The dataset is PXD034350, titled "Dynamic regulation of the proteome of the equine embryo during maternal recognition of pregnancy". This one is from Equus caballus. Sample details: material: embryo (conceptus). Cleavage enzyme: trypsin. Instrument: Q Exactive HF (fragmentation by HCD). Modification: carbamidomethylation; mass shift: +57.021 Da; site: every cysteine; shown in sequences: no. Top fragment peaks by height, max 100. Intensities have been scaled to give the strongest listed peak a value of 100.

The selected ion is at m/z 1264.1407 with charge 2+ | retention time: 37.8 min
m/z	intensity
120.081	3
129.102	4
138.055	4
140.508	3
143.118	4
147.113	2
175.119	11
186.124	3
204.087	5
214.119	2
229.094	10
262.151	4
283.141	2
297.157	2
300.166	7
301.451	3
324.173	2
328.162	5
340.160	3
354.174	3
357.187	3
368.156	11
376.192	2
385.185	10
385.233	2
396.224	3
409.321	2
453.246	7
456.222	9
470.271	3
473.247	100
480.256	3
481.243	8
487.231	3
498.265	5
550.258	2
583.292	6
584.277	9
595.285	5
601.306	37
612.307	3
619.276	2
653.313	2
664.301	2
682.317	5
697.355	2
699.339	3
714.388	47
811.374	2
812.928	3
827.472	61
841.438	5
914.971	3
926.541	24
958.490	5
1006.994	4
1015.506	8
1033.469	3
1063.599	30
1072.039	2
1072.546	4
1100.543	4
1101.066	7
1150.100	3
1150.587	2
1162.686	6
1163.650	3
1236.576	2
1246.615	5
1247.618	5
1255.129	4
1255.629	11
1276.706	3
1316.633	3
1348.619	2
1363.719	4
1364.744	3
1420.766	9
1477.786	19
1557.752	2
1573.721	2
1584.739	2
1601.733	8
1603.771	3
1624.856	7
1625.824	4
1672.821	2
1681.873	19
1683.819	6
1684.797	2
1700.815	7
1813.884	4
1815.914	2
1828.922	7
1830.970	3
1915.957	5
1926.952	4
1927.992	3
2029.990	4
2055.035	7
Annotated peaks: {"120.081": "imm(F)", "175.119": "y(1)", "186.124": "internal NV-CO", "214.119": "internal NV", "229.094": "b(3)", "262.151": "y(2)", "300.166": "a(4)", "328.162": "b(4)", "340.160": "internal QPN", "357.187": "a(5)", "368.156": "b(5)-NH3", "376.192": "y(3)", "385.185": "b(5)", "453.246": "internal LQPN", "456.222": "y(4)-NH3", "470.271": "a(6)", "473.247": "y(4)", "480.256": "b(6)-H2O", "481.243": "b(6)-NH3", "498.265": "b(6)", "583.292": "y(5)-H2O", "584.277": "y(5)-NH3", "595.285": "b(7)-NH3", "601.306": "y(5)", "612.307": "b(7)", "682.317": "b(8)-NH3", "697.355": "y(6)-NH3", "699.339": "b(8)", "714.388": "y(6)", "812.928": "y(15)++", "827.472": "y(7)", "841.438": "y(16)++", "914.971": "y(17)++", "926.541": "y(8)", "958.490": "y(18)++", "1006.994": "y(19)-NH3++", "1015.506": "y(19)++", "1033.469": "b(11)-NH3", "1063.599": "y(9)", "1072.039": "y(20)++", "1072.546": "y(20)++ M+1", "1150.100": "y(22)++", "1162.686": "y(10)", "1255.129": "prec-H2O++", "1255.629": "prec-NH3++", "1276.706": "y(11)", "1363.719": "y(12)", "1420.766": "y(13)", "1477.786": "y(14)", "1584.739": "b(17)-NH3", "1601.733": "b(17)", "1624.856": "y(15)", "1672.821": "a(18)", "1681.873": "y(16)", "1700.815": "b(18)", "1813.884": "b(19)", "1828.922": "y(17)", "1915.957": "y(18)", "1926.952": "b(20)", "2029.990": "y(19)", "2055.035": "b(21)"}
Putative peptide: GGNVGINSFGFGGSNVHVILQPNSR [confident, 99%]
Mods: none | Formula: C110H171N35O34 | Mass error: -2.3 ppm